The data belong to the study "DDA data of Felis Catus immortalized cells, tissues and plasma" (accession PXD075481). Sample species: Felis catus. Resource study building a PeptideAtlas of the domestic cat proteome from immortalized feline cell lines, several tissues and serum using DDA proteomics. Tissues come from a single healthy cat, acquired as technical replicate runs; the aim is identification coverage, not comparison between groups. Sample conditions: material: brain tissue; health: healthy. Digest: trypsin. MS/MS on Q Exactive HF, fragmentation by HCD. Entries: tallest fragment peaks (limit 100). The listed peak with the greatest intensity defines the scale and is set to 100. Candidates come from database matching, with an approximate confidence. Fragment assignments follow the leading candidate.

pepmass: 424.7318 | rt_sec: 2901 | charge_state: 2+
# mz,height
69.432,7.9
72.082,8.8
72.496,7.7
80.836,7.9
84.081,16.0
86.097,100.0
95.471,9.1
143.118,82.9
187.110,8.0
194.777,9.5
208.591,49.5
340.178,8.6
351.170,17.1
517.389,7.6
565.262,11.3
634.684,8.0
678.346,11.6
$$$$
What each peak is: 351.170 y3, 565.262 y5, 678.346 y6, 143.118 a2, 72.082 immonium V, 84.081 immonium K-NH3, 86.097 immonium L/I
Suggested sequence: GLLDVTCK (prob. 0.60)
Precursor neutral mass: 847.449 Da